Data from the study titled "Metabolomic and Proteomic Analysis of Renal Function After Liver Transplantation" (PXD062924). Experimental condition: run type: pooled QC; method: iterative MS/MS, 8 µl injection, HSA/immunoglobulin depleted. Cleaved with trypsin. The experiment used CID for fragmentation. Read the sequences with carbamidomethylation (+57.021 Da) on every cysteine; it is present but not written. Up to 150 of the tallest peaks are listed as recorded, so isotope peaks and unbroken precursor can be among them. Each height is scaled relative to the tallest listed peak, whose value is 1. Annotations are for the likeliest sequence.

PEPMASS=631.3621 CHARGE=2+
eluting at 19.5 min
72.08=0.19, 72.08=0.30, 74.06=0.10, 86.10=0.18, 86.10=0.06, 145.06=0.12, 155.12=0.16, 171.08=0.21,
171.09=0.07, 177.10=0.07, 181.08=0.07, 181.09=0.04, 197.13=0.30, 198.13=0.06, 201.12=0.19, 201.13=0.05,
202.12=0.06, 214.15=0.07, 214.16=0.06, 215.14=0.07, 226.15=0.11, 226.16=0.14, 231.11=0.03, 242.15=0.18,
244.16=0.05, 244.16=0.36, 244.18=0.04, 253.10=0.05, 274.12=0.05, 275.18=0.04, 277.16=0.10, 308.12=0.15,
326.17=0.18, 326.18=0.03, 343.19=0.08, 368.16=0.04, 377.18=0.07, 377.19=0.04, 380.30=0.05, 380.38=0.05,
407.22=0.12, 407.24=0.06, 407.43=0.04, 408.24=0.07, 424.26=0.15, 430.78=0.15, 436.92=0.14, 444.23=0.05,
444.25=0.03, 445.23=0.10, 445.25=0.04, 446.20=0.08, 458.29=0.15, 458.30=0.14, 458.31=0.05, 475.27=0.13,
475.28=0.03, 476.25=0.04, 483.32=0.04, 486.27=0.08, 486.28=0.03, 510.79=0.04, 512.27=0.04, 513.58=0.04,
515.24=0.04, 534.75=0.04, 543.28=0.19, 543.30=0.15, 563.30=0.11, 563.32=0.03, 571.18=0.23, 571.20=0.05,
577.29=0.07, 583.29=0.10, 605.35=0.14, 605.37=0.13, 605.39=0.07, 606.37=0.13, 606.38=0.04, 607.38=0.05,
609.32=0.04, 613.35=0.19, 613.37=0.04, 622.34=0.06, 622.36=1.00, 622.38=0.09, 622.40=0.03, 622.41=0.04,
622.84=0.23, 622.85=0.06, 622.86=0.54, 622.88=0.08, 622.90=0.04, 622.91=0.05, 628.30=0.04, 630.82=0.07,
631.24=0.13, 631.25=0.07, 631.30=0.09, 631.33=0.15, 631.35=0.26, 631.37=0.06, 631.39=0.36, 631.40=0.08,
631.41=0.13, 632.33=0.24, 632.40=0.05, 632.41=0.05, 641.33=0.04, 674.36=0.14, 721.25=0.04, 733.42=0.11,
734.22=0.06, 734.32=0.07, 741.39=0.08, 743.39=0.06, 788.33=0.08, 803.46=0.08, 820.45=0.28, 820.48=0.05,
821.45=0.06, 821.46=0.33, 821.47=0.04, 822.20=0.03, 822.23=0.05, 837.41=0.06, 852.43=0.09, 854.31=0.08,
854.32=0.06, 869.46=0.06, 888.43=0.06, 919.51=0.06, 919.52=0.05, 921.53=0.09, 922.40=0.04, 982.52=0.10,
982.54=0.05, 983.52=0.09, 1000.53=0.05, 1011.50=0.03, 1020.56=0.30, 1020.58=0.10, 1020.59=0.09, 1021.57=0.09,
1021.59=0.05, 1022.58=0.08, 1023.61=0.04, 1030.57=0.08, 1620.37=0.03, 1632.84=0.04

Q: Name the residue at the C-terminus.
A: K, lysine.

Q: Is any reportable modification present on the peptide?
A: None.

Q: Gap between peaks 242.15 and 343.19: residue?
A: Difference 101.04, in line with threonine (T) (residue mass 101.05).

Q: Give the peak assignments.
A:
| m/z | ion |
|---|---|
| 72.08 | immonium V |
| 74.06 | immonium T |
| 86.10 | immonium L/I |
| 214.15 | a2 |
| 226.15 | y2-H2O |
| 242.15 | b2 |
| 244.16 | y2 |
| 326.17 | b3-NH3 |
| 343.19 | b3 |
| 377.18 | QFT internal |
| 424.26 | b4-H2O |
| 458.29 | y4 |
| 510.79 | y9++ |
| 512.27 | b5-NH3 |
| 605.37 | y5 |
| 622.36 | p-H2O++ |
| 622.85 | p-NH3++ |
| 733.42 | y6 |
| 820.45 | y7 |
| 821.45 | y7 13C |
| 888.43 | b8-NH3 |
| 919.52 | y8 |
| 1000.53 | b9-H2O |
| 1020.58 | y9 |
| 1021.59 | y9 13C |

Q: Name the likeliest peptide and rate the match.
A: QLTVSQFTLPK, confident, 99%

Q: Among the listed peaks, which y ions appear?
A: y2, y4, y5, y6, y7, y8 and y9.

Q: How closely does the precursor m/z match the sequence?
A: The mass error is +1.5 ppm, as the calculated m/z is 631.3612.